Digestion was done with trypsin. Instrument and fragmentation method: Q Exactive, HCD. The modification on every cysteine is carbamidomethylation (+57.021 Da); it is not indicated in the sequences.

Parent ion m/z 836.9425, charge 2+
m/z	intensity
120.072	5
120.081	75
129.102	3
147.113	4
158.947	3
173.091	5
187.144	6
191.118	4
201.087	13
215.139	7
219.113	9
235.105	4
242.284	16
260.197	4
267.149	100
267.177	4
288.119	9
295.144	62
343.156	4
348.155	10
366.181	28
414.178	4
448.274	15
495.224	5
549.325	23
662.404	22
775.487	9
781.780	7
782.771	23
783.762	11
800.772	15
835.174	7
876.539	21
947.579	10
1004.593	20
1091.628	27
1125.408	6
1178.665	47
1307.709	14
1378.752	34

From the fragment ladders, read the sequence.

The precursor at m/z 836.9425 with charge 2+ has a neutral mass of 1671.870 Da.

y series, C-terminal end first, starting from the mass of water plus a proton (19.018):
y1 147.113: +128.095 = K
y2 260.197: +113.084 = L/I
y4 448.274: +188.077 = possibly G + M, or S + T (order not shown)
y5 549.325: +101.051 = T
y6 662.404: +113.079 = L/I
y7 775.487: +113.083 = L/I
y8 876.539: +101.052 = T
y9 947.579: +71.040 = A
y10 1004.593: +57.014 = G
y11 1091.628: +87.035 = S
y12 1178.665: +87.037 = S
y13 1307.709: +129.044 = E
y14 1378.752: +71.043 = A
From the end of the y ladder to the whole peptide (MH+): 294.13 = tentatively F + F

Starting from a proton (1.007), the b series reads from the N-terminus:
b2 295.144: +294.137 = tentatively F + F
b3 366.181: +71.037 = A
b4 495.224: +129.043 = E

Result: [294.137 Da]AESSGATLLT[188.077 Da]LK, incomplete where a mass is shown. L is written for L/I.

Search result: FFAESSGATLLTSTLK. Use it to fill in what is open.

FF accounts for the 294.137 gap (calc. 294.137).
ST accounts for the 188.077 gap (calc. 188.080).
Total: 1671.872 Da calculated, 1671.870 Da from the precursor.

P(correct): 99%
Labelled peaks:
- 120.081: imm. F
- 129.102: y1-18
- 147.113: y1
- 173.091: int AT
- 187.144: int TL-28
- 191.118: int FA-28
- 201.087: int AE
- 215.139: int TL
- 219.113: int FA
- 260.197: y2
- 267.149: a2
- 288.119: int AES
- 295.144: b2
- 348.155: int FAE
- 366.181: b3
- 448.274: y4
- 495.224: b4
- 549.325: y5
- 662.404: y6
- 775.487: y7
- 876.539: y8
- 947.579: y9
- 1004.593: y10
- 1091.628: y11
- 1178.665: y12
- 1307.709: y13
- 1378.752: y14